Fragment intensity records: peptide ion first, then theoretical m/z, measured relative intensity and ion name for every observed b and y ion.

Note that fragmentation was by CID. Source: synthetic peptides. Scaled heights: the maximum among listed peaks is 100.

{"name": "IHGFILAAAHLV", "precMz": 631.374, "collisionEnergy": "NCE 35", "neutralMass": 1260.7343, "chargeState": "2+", "peaks": [[231.170, 3, "y2"], [251.150, 39, "b2"], [308.172, 6, "b3"], [368.229, 9, "y3"], [439.266, 7, "y4"], [455.240, 12, "b4"], [506.303, 1, "y10++"], [510.303, 13, "y5"], [516.293, 100, "b10++"], [568.324, 19, "b5"], [572.835, 87, "b11++"], [574.832, 48, "y11++"], [581.341, 29, "y6"], [681.408, 16, "b6"], [694.425, 22, "y7"], [752.445, 15, "b7"], [807.509, 19, "y8"], [823.482, 10, "b8"], [894.520, 32, "b9"], [954.577, 9, "y9"], [1011.599, 90, "y10"], [1031.578, 7, "b10"], [1144.663, 2, "b11"]]}

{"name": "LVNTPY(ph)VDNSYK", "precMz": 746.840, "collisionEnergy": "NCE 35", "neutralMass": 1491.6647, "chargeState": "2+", "peaks": [[213.160, 1, "b2"], [310.176, 1, "y2"], [327.203, 7, "b3"], [363.177, 9, "y6++"], [397.208, 2, "y3"], [428.250, 18, "b4"], [511.251, 5, "y4"], [525.303, 1, "b5"], [533.218, 33, "y8++"], [583.742, 4, "y9++"], [626.278, 7, "y5"], [640.763, 34, "y10++"], [690.298, 6, "y11++"], [725.346, 10, "y6"], [768.333, 1, "b6"], [867.401, 2, "b7"], [968.376, 4, "y7"], [982.428, 2, "b8"], [1065.429, 100, "y8"], [1166.477, 30, "y9"], [1280.520, 10, "y10"], [1346.566, 3, "b11"]]}

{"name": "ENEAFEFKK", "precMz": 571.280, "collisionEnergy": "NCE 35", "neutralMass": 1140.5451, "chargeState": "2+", "peaks": [[244.093, 13, "b2"], [275.208, 14, "y2"], [276.163, 11, "y4++"], [373.135, 14, "b3"], [385.216, 14, "y6++"], [422.276, 60, "y3"], [444.173, 5, "b4"], [449.737, 19, "y7++"], [498.227, 8, "b8++"], [506.759, 82, "y8++"], [551.319, 65, "y4"], [591.241, 6, "b5"], [698.387, 85, "y5"], [720.284, 16, "b6"], [769.424, 100, "y6"], [867.352, 9, "b7"], [898.467, 58, "y7"], [995.447, 18, "b8"], [1012.510, 1, "y8"]]}

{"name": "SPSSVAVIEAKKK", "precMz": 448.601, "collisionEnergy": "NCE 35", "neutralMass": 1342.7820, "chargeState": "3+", "peaks": [[147.113, 2, "y1"], [185.092, 25, "b2"], [237.674, 3, "y4++"], [272.124, 2, "b3"], [275.208, 2, "y2"], [359.156, 6, "b4"], [403.303, 1, "y3"], [408.271, 2, "y7++"], [458.225, 1, "b5"], [474.340, 4, "y4"], [493.324, 8, "y9++"], [529.262, 4, "b6"], [536.840, 25, "y10++"], [580.356, 100, "y11++"], [599.346, 8, "b12++"], [603.382, 7, "y5"], [628.330, 3, "b7"], [628.882, 13, "y12++"], [716.466, 3, "y6"], [741.414, 1, "b8"], [815.535, 1, "y7"], [886.572, 1, "y8"]]}

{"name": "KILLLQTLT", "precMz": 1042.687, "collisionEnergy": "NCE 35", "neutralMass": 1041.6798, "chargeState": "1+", "peaks": [[355.270, 1, "b3"], [468.354, 4, "b4"], [581.438, 11, "b5"], [709.497, 13, "b6"], [810.545, 20, "b7"], [923.629, 100, "b8"]]}

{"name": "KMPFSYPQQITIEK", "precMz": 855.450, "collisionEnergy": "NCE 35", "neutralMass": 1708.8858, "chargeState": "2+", "peaks": [[260.143, 3, "b2"], [276.155, 4, "y2"], [357.195, 2, "b3"], [389.239, 3, "y3"], [426.210, 1, "b7++"], [430.248, 1, "y7++"], [478.774, 1, "y8++"], [490.287, 15, "y4"], [504.264, 4, "b4"], [554.268, 2, "b9++"], [560.306, 4, "y9++"], [591.296, 2, "b5"], [603.371, 7, "y5"], [610.810, 2, "b10++"], [661.334, 1, "b11++"], [677.356, 4, "y11++"], [717.876, 8, "b12++"], [725.882, 100, "y12++"], [731.430, 5, "y6"], [754.359, 19, "b6"], [782.397, 8, "b13++"], [791.403, 60, "y13++"], [859.488, 2, "y7"], [956.541, 78, "y8"], [979.471, 3, "b8"], [1107.529, 2, "b9"], [1119.604, 22, "y9"], [1206.636, 29, "y10"], [1220.613, 8, "b10"], [1321.661, 6, "b11"], [1353.705, 7, "y11"], [1434.745, 10, "b12"], [1450.758, 43, "y12"], [1563.788, 6, "b13"], [1581.798, 5, "y13"]]}

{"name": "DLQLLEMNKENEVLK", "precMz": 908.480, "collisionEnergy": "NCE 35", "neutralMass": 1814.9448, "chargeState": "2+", "peaks": [[260.197, 2, "y2"], [357.177, 24, "b3"], [359.265, 8, "y3"], [470.261, 31, "b4"], [488.308, 5, "y4"], [552.790, 1, "y9++"], [583.345, 23, "b5"], [602.351, 26, "y5"], [607.808, 1, "b10++"], [617.311, 3, "y10++"], [664.829, 7, "b11++"], [673.853, 14, "y11++"], [712.388, 26, "b6"], [729.351, 52, "b12++"], [730.395, 31, "y12++"], [731.393, 24, "y6"], [778.885, 5, "b13++"], [794.424, 25, "y13++"], [835.427, 2, "b14++"], [843.428, 16, "b7"], [850.966, 56, "y14++"], [859.488, 23, "y7"], [957.471, 9, "b8"], [973.531, 42, "y8"], [1085.566, 2, "b9"], [1104.572, 68, "y9"], [1214.609, 27, "b10"], [1233.614, 100, "y10"], [1328.651, 11, "b11"], [1346.698, 57, "y11"], [1457.694, 25, "b12"], [1459.782, 27, "y12"], [1556.762, 18, "b13"], [1587.841, 2, "y13"], [1669.847, 14, "b14"]]}

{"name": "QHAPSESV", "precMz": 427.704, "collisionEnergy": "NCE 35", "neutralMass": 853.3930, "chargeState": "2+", "peaks": [[205.118, 78, "y2"], [266.125, 5, "b2"], [325.648, 5, "b6++"], [334.161, 38, "y3"], [337.162, 30, "b3"], [369.164, 92, "b7++"], [421.193, 14, "y4"], [518.246, 16, "y5"], [521.247, 11, "b5"], [589.283, 8, "y6"], [650.289, 100, "b6"], [737.321, 84, "b7"]]}

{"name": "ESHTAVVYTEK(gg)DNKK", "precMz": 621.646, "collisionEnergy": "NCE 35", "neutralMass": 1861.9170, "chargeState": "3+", "peaks": [[275.208, 3, "y2"], [354.141, 5, "b3"], [373.711, 16, "y5++"], [389.251, 12, "y3"], [438.233, 8, "y6++"], [455.188, 3, "b4"], [488.757, 23, "y7++"], [504.278, 8, "y4"], [526.226, 2, "b5"], [570.288, 27, "y8++"], [669.357, 30, "y10++"], [704.875, 89, "y11++"], [724.362, 3, "b7"], [737.844, 3, "b12++"], [746.416, 20, "y5"], [755.399, 100, "y12++"], [823.928, 25, "y13++"], [858.913, 12, "b14++"], [867.444, 2, "y14++"], [875.458, 9, "y6"], [887.426, 3, "b8"], [976.506, 11, "y7"], [1139.569, 5, "y8"]]}

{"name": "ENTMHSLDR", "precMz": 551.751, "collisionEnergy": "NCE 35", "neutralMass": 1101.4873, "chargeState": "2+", "peaks": [[175.119, 25, "y1"], [290.146, 12, "y2"], [314.164, 12, "y5++"], [345.140, 12, "b3"], [403.230, 12, "y3"], [430.208, 38, "y7++"], [487.230, 50, "y8++"], [490.262, 88, "y4"], [613.240, 25, "b5"], [627.321, 100, "y5"], [758.361, 38, "y6"], [859.409, 25, "y7"], [928.383, 38, "b8"]]}

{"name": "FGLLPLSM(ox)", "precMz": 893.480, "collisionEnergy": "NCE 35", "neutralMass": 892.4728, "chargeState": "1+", "peaks": [[253.085, 2, "y2"], [366.169, 1, "y3"], [431.265, 1, "b4"], [463.222, 100, "y4"], [528.318, 4, "b5"], [576.306, 9, "y5"], [641.402, 12, "b6"], [728.434, 12, "b7"]]}

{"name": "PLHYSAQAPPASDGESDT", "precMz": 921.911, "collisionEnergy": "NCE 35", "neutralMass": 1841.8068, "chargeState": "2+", "peaks": [[508.189, 1, "y5"], [511.266, 2, "b4"], [598.298, 2, "b5"], [623.216, 2, "y6"], [668.320, 1, "b13++"], [669.336, 3, "b6"], [710.247, 6, "y7"], [761.352, 9, "b15++"], [781.285, 2, "y8"], [797.394, 14, "b7"], [804.868, 6, "b16++"], [862.382, 19, "b17++"], [868.431, 100, "b8"], [873.384, 2, "y17++"], [878.337, 8, "y9"], [965.484, 6, "b9"], [975.390, 92, "y10"], [1046.427, 11, "y11"], [1133.574, 13, "b11"], [1174.486, 2, "y12"], [1220.606, 6, "b12"], [1245.523, 2, "y13"], [1332.555, 1, "y14"], [1335.633, 6, "b13"], [1521.697, 1, "b15"]]}